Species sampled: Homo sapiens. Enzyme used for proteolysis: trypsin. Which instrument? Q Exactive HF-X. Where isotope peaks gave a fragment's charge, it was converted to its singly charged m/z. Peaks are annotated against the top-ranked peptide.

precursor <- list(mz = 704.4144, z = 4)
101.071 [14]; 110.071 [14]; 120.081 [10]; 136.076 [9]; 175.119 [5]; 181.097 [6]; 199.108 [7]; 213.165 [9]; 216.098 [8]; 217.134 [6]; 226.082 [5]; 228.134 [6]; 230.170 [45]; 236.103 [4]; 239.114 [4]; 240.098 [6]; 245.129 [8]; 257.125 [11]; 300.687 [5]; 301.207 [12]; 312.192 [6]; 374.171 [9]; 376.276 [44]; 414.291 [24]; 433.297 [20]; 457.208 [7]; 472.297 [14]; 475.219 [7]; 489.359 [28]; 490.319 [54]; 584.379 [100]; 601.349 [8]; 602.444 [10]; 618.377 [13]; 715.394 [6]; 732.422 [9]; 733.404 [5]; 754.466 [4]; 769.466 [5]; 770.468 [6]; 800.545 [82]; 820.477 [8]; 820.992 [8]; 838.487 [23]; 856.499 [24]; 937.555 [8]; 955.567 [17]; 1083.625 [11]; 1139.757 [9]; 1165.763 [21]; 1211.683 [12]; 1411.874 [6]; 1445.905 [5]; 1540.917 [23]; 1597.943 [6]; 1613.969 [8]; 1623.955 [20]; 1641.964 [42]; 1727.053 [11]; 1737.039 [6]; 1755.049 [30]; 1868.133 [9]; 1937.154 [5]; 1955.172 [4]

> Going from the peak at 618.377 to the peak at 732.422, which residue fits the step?
They sit 114.045 apart, and that matches asparagine (N) (residue mass 114.043).

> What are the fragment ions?
101.071 → imm(Q)
120.081 → imm(F)
216.098 → int(SQ)
217.134 → int(PF-CO)
230.170 → tag ion
245.129 → int(PF)
301.207 → b_1
374.171 → int(PFE)
376.276 → y_1
414.291 → b_2
433.297 → y_2
475.219 → int(PFET)
490.319 → y_3
584.379 → b_7 2+
601.349 → y_4-NH3
618.377 → y_4
715.394 → y_5-NH3
732.422 → y_5
754.466 → int(PGQ[Deamidated]LK[TMT6plex])
1211.683 → b_19-NH3 2+
1411.874 → b_9
1540.917 → b_10
1613.969 → a_11
1623.955 → b_11-H2O
1641.964 → b_11
1727.053 → a_12
1737.039 → b_12-H2O
1755.049 → b_12
1868.133 → b_13
1937.154 → b_14-H2O
1955.172 → b_14

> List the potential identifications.
* [TMT6plex]-ALPGQ[Deamidated]LK[TMT6plex]PFETLLSQNQGGK[TMT6plex] (confidence 95%)

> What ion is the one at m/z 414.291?
The ion b_2 accounts for m/z 414.291: the first 2 residues (AL), charge 1+.

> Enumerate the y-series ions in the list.
y1, y2, y3, y4 and y5.